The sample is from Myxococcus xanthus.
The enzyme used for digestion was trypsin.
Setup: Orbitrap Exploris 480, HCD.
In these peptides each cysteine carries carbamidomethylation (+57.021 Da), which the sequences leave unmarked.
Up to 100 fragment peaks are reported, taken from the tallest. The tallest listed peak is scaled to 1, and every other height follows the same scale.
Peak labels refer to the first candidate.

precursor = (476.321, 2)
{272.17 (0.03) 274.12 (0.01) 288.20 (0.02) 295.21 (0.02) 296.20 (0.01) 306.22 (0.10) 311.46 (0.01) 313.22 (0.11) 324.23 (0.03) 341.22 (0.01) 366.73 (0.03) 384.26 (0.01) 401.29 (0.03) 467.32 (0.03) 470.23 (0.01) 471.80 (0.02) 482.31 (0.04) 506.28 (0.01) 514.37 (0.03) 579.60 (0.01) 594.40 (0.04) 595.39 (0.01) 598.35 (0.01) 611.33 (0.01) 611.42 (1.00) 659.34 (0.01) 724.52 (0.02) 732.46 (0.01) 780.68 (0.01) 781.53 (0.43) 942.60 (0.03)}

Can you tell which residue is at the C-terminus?
Arginine (R).

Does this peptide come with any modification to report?
Modifications to report: none.

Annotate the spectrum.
{"288.20": "y2 +IR", "401.29": "y3 +L", "514.37": "y4 +L", "611.42": "y5 +P", "306.22": "y5^2", "724.52": "y6 +L", "781.53": "y7 +G", "341.22": "b4", "384.26": "y3-17", "594.40": "y5-17", "313.22": "a4", "467.32": "precursor-18^2", "324.23": "int LPL"}

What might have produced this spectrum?
GIGLPLLIR (0.99)